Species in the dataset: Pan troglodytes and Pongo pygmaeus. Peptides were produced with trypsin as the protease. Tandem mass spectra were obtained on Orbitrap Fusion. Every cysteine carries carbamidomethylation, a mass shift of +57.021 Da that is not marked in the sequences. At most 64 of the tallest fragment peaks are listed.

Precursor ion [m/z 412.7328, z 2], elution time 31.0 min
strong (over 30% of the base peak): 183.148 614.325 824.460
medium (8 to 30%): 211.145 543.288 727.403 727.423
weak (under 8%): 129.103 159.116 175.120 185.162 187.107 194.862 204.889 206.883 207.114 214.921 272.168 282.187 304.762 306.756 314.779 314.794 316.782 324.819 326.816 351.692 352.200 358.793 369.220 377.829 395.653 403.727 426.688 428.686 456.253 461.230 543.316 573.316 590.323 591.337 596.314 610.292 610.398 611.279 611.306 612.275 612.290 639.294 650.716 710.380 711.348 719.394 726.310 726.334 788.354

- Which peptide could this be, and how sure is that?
  PLASSPPR
Estimated probability: 0.99

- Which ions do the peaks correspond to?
  * 175.12 = y_1+
* 183.15 = a_2+
* 211.15 = b_2+
* 272.17 = y_2+
* 282.19 = b_3+
* 352.20 = y_3-NH3+
* 369.22 = b_4+
* 403.73 = precursor-H2O++
* 456.25 = b_5+
* 543.29 = y_5+
* 596.31 = y_6-H2O+
* 614.33 = y_6+
* 710.38 = y_7-NH3+
* 727.40 = y_7+
* 824.46 = precursor+

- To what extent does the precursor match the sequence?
  The error is -5.0 ppm, given a calculated m/z of 412.7349.